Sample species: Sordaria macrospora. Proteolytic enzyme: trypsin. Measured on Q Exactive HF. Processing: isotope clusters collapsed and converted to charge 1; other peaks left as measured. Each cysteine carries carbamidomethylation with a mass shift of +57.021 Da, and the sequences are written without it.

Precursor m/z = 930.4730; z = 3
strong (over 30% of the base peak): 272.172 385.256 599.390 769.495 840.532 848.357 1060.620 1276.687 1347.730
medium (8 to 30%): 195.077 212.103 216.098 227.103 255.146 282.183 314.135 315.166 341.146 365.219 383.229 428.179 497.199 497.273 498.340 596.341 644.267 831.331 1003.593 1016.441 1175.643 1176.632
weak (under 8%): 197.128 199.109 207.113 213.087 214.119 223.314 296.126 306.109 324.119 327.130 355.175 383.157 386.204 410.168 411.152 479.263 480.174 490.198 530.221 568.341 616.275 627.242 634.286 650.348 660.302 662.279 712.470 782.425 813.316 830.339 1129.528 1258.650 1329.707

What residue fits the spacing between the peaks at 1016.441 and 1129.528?
The observed gap, 113.087, agrees with the residue mass of leucine or isoleucine (L/I), 113.084.

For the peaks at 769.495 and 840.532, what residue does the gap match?
Here the gap is 71.037, a match for alanine (A) with its residue mass of 71.037.

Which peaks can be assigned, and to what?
{"272.172": "y2", "385.256": "y3", "498.340": "y4", "599.390": "y5", "712.470": "y6", "769.495": "y7", "840.532": "y8", "1003.593": "y9", "1060.620": "y10", "212.103": "b2", "341.146": "b3", "428.179": "b4", "662.279": "b6", "848.357": "b7", "1016.441": "b9", "1129.528": "b10", "255.146": "y2-17", "1329.707": "y13-17", "195.077": "b2-17", "324.119": "b3-17", "410.168": "b4-18", "411.152": "b4-17", "497.199": "b5-18", "644.267": "b6-18", "830.339": "b7-18", "831.331": "b7-17", "634.286": "a6", "199.109": "internal PE-28", "214.119": "internal NV", "216.098": "internal TN", "227.103": "internal PE", "282.183": "internal PAI", "296.126": "internal PES-18", "314.135": "internal PES", "315.166": "internal TNV", "355.175": "internal WPA", "383.229": "internal PAIT", "386.204": "internal TNVA", "497.273": "internal PAITN", "596.341": "internal PAITNV"}

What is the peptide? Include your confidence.
- NPESSFWPAITNVATNGYAGLTIIPR, probability 90%

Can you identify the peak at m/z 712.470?
At m/z 712.470 the ion is y6, which denotes the last 6 residues (LTIIPR), charge 1+.

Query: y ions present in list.
y2, y3, y4, y5, y6, y7, y8, y9 and y10.